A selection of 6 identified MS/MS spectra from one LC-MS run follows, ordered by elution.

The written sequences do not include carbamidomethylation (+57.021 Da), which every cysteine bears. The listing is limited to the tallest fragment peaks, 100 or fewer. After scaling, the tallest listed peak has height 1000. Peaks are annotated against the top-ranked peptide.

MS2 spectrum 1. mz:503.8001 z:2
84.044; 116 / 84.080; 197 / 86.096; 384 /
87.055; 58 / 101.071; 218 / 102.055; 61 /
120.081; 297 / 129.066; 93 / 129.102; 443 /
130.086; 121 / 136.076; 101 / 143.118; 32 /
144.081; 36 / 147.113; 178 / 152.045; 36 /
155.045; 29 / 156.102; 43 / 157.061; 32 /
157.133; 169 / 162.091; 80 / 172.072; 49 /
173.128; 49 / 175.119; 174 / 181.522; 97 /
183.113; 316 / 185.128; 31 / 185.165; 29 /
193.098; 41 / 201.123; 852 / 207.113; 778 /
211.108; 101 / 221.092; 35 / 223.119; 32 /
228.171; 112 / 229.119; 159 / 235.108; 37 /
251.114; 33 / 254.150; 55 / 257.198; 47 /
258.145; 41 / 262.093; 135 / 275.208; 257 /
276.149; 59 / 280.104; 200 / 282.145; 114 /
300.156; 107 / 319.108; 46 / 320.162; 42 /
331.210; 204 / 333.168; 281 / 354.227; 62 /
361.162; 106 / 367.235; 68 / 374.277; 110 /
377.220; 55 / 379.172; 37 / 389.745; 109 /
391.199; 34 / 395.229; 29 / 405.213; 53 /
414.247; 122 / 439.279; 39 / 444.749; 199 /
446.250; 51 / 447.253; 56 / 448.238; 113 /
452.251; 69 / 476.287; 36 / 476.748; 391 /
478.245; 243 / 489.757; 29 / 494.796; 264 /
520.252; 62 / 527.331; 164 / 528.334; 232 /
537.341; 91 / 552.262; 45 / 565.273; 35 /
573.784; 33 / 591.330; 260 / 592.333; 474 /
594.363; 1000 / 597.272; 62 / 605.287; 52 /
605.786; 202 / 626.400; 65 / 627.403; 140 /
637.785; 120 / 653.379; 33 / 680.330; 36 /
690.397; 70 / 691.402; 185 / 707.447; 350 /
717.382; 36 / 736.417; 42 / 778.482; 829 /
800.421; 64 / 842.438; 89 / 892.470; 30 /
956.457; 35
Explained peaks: imm E-18 (84.04); imm K-17 (84.08); imm L/I (86.10); a1 (102.06); y1-18 (129.10); y1-17 (130.09); imm Y (136.08); y1 (147.11); a2 (201.12); b2-18 (211.11); b2 (229.12); y2-18 (257.20); y2 (275.21); b3-18 (282.15); b3 (300.16); GYV internal (320.16); y6^2 (354.23); y3 (374.28); y7^2 (389.75); b4-18 (395.23); AIGY internal (405.21); y8^2 (439.28); b5-18 (452.25); parent-18^2 (494.80); y4 (537.34); y5 (594.36); y6 (707.45); y7 (778.48)
Ranking:
1. EVAIGYVKK | very strong
Chemical formula: C47H79N11O13; Matched intensity: 44%

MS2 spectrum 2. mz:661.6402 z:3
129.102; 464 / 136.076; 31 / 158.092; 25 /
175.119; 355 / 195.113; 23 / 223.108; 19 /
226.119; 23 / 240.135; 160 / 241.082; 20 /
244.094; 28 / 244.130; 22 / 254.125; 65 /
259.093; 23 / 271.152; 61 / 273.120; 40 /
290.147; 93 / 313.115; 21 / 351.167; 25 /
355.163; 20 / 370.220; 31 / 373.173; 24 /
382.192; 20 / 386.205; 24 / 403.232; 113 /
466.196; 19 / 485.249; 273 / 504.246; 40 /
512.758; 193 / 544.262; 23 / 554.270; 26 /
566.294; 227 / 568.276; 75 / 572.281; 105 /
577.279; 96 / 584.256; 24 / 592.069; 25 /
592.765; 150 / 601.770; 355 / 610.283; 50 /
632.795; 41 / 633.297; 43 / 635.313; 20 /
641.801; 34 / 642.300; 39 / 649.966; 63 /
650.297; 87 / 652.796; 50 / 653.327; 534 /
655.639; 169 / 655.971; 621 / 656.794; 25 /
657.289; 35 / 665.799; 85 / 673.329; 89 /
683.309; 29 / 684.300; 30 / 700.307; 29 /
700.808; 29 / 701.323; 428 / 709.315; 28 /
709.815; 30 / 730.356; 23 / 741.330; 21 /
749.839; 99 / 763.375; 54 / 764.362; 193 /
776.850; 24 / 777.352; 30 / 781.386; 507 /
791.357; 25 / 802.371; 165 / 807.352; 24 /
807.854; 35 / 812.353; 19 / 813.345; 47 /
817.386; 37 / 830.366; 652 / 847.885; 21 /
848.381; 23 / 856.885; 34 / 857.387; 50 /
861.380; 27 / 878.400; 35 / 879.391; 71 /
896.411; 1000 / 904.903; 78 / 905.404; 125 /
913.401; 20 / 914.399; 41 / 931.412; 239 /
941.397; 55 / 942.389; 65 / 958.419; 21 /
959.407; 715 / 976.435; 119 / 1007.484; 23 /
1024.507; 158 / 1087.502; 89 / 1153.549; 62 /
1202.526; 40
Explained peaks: imm Y (136.08); y1-17 (158.09); y1 (175.12); EE-18 internal (241.08); DQ internal (244.09); KD internal (244.13); b2-17 (254.13); EE internal (259.09); b2 (271.15); y2-17 (273.12); y2 (290.15); b6^2 (351.17); EKD-18 internal (355.16); b3 (370.22); EKD internal (373.17); y6-18^2 (382.19); y3-17 (386.21); y3 (403.23); b4 (485.25); y8-17^2 (504.25); y8^2 (512.76); b5-18 (554.27); y4 (566.29); y9-18^2 (568.28); b5 (572.28); y9^2 (577.28); b10-18^2 (592.77); b10^2 (601.77); y10-18^2 (632.80); y10-18^2 M+1 (633.30); y5-18 (635.31); y10^2 (641.80); y10^2 M+1 (642.30); y5 (653.33); parent-18^3 (655.64); parent-17^3 (655.97); b11-18^2 (656.79); b11-17^2 (657.29); b11^2 (665.80); a6 (673.33); b6-18 (683.31); b6-17 (684.30); b12-18^2 (700.31); b12-17^2 (700.81); b6 (701.32); b12^2 (709.32); b12^2 M+1 (709.82); y12-17^2 (741.33); y12^2 (749.84); y6-18 (763.38); y6-17 (764.36); y6 (781.39); a7 (802.37); y13^2 (807.35); y13^2 M+1 (807.85); b7-18 (812.35); b7-17 (813.35); b7 (830.37); y14-18^2 (847.89); y14-17^2 (848.38); y14^2 (856.89); y14^2 M+1 (857.39); y7-18 (878.40); y7-17 (879.39); y7 (896.41); b15^2 (904.90); b15^2 M+1 (905.40); a8 (931.41); b8-18 (941.40); b8-17 (942.39); b8 (959.41); y8-17 (1007.48); y8 (1024.51); b9 (1087.50); y9 (1153.55); b10 (1202.53)
Ranking:
1. NRVDSEEEKDQSYIDR | very strong
Chemical formula: C80H127N25O34; Matched intensity: 87%

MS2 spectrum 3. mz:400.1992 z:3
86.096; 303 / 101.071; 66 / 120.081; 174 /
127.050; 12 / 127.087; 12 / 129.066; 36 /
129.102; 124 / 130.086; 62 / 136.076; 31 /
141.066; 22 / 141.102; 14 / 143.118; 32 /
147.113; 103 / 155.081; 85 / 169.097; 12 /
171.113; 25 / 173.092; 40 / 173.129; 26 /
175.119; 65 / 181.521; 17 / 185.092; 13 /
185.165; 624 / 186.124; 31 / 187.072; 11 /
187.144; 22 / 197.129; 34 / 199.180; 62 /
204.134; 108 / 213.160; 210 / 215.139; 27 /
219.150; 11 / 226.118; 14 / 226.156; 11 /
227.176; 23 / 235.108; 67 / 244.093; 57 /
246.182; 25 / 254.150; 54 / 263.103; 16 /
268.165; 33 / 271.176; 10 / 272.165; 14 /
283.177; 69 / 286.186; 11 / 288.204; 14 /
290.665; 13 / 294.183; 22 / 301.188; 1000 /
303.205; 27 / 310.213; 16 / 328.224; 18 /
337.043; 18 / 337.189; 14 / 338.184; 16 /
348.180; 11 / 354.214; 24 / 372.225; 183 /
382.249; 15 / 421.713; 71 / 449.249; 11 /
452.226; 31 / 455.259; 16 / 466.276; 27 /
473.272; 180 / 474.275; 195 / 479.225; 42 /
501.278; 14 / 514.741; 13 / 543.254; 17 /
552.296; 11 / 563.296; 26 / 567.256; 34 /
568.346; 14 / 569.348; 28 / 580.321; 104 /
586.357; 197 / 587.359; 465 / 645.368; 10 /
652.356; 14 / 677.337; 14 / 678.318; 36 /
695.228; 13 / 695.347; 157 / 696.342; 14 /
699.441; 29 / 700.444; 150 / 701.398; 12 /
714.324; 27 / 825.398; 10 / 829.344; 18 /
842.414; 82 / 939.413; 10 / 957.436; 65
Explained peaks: imm L/I (86.10); imm F (120.08); y1-18 (129.10); y1-17 (130.09); imm Y (136.08); a2 (143.12); y1 (147.11); b2 (171.11); GAD internal (244.09); y2-17 (286.19); y4^2 (290.67); y5^2 (348.18); y6^2 (421.71); y3-17 (449.25); y3 (466.28); y7^2 (479.23); y8^2 (514.74); y9^2 (543.25); y4-17 (563.30); y4 (580.32); y5-18 (677.34); y5-17 (678.32); y5 (695.35); y6-17 (825.40); y6 (842.41); y7 (957.44)
Ranking:
1. IGADFDNYRK | very strong
Chemical formula: C53H79N15O17; Matched intensity: 25%
Probable second peptide in the scan: VLITAPGK (2+), giving y2 (204.13); b2 (213.16); y3 (301.19); y4 (372.23); y5 (473.27); y6 (586.36); y7 (699.44)

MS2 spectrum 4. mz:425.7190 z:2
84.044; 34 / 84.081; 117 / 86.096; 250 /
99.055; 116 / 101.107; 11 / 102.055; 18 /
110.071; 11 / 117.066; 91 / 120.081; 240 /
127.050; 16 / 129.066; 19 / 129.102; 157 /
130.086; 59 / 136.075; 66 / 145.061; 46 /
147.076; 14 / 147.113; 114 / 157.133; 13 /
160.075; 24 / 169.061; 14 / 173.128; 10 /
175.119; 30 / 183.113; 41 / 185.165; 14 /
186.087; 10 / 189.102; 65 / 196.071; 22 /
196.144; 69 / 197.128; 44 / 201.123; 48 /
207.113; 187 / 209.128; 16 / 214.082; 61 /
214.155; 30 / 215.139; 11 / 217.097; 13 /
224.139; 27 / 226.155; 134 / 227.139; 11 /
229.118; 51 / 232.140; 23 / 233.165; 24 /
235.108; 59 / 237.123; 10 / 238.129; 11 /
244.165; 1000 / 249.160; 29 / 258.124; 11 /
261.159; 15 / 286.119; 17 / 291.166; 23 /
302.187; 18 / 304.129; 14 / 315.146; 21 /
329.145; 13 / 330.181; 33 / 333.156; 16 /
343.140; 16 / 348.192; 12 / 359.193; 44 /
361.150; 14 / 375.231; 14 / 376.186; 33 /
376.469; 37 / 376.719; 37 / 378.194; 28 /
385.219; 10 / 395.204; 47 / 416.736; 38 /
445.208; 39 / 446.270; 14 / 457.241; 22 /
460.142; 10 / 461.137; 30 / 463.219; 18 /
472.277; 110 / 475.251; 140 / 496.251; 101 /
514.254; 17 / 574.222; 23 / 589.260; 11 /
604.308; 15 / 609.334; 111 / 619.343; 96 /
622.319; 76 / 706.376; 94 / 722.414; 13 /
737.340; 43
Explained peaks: imm K-17 (84.08); imm L/I (86.10); imm K (101.11); imm F (120.08); y1-18 (129.10); y1-17 (130.09); y1 (147.11); a2 (201.12); b2 (229.12); y5^2 (238.13); y3 (291.17); PSGS internal (329.15); a3 (348.19); b3 (376.19); y4 (378.19); y5-18 (457.24); y5 (475.25); y6-18 (604.31); y6 (622.32); y7 (737.34)
Ranking:
1. LDFPSGSK | strong
Chemical formula: C38H59N9O13; Matched intensity: 29%
Probable second peptide in the scan: GSSFLDPK (2+), giving b2 (145.06); y2 (244.17); y3 (359.19); y4 (472.28); y5 (619.34); y6 (706.38)

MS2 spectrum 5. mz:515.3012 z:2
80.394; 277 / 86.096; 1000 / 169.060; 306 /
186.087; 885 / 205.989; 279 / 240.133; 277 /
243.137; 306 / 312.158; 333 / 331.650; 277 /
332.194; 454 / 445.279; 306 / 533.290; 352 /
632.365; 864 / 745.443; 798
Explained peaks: imm L/I (86.10); b2-17 (169.06); b2 (186.09); y5 (533.29); y6 (632.37); y7 (745.44)
Ranking:
1. ANVIVASVEK | strong
Chemical formula: C45H80N12O15; Matched intensity: 63%

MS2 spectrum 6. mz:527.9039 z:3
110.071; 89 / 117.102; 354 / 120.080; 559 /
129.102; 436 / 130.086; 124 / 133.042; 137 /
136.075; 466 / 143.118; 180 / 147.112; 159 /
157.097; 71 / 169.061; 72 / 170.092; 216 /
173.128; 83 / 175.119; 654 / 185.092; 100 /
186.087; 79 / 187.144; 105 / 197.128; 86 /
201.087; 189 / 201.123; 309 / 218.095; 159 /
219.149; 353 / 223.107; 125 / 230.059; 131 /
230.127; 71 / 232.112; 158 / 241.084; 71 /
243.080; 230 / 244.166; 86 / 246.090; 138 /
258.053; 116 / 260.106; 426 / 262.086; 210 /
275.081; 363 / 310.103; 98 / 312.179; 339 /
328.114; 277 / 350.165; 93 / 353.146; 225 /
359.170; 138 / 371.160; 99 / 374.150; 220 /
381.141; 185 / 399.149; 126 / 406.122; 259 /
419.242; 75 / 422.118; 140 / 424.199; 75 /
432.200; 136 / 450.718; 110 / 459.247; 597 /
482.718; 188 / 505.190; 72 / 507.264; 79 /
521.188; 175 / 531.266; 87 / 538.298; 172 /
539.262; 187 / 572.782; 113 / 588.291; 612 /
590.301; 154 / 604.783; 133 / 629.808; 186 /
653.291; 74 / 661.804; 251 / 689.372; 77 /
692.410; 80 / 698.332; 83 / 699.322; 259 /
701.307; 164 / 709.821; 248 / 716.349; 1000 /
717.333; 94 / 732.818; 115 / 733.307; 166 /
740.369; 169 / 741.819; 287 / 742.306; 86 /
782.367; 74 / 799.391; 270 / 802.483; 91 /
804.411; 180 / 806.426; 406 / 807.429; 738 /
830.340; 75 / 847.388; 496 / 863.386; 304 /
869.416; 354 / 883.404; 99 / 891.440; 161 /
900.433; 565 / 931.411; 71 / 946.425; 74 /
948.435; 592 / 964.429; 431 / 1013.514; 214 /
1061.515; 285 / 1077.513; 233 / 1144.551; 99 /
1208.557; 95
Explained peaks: imm H (110.07); imm F (120.08); imm C(cam) (133.04); y1 (175.12); y3^2 (230.13); a2 (232.11); b2 (260.11); y2 (312.18); y5-17^2 (350.17); b3 (374.15); CNM internal (406.12); y6^2 (432.20); y7-64^2 (450.72); y3 (459.25); y7^2 (482.72); b4 (505.19); y8-64^2 (507.26); y8^2 (539.26); y9-64^2 (572.78); y4 (588.29); y9^2 (604.78); y10-64^2 (629.81); y10-17^2 (653.29); y10^2 (661.80); y5-18 (698.33); y5-17 (699.32); b6-18 (701.31); y11-64^2 (709.82); y5 (716.35); y11-18^2 (732.82); y11-17^2 (733.31); y11^2 (741.82); y6-64 (799.39); y6 (863.39); y7-64 (900.43); y7-18 (946.43); y7 (964.43); y8-64 (1013.51); y8 (1077.51); y9-64 (1144.55); y9 (1208.56)
Ranking:
1. VCNMLTM(+15.99)QEFHR | strong
2. VCNM(+15.99)LTMQEFHR | very weak
Chemical formula: C65H104N20O20S3; Matched intensity: 48%

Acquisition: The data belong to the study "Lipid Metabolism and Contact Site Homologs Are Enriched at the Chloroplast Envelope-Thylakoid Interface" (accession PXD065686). The material is from Lathyrus oleraceus. The study asks how lipids move from the chloroplast envelope to the thylakoid membrane, testing for direct membrane contacts. Pea chloroplast membranes were split into inner envelope and thylakoid fractions and then separated on continuous sucrose gradients. Serial gradient fractions were profiled by proteomics to find proteins enriched in an intermediate-density membrane population. The sample: material: chloroplast membrane fraction; extract: sucrose gradient membrane fraction, in-gel tryptic digest. Digestion: trypsin. MS instrument: Orbitrap Eclipse.